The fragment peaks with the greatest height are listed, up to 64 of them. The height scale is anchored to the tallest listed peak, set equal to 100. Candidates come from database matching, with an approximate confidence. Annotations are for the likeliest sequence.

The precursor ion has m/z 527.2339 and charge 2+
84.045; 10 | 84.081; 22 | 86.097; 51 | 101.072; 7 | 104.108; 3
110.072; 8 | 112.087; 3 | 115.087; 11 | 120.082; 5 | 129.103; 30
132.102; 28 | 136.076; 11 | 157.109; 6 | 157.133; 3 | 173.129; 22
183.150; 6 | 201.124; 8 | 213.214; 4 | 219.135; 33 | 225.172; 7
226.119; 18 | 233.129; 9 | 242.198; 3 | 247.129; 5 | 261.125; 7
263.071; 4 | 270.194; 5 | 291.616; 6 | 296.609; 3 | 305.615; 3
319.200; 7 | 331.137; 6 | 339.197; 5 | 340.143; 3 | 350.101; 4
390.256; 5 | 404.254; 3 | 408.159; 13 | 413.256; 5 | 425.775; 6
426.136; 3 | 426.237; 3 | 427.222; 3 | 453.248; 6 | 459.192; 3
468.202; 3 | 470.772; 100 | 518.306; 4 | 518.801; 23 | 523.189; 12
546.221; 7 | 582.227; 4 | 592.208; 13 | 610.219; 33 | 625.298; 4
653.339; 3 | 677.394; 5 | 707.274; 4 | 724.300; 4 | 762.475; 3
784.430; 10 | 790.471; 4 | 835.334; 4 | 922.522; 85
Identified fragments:
132.102,y1 +I
219.135,y2 +S
261.125,b2 +PY
408.159,b3 +M(ox)
523.189,b4 +D
610.219,b5 +S
707.274,b6 +P
835.334,b7 +Q
201.124,y2-H2O
426.237,y4-H2O
427.222,y4-NH3
459.192,b4-CH4SO
546.221,b5-CH4SO
592.208,b5-H2O
233.129,a2
582.227,a5
350.101,internal-M(ox)DS
426.136,internal-YM(ox)D
84.045,imm. Q-NH3
86.097,imm. L/I
101.072,imm. Q
136.076,imm. Y
Leading candidate: PYM(ox)DSPQSI
ID confidence: firm, 99%
Modified residues: oxidation on M3 | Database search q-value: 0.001 | Species: Homo sapiens | Measured neutral mass: 1052.453 Da | Order not fixed by the main ion series: P1-Y2

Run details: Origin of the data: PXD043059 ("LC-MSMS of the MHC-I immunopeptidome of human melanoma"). The biological material was derived from Homo sapiens. No protease was added before measurement. Mass spectrometer used: orbitrap.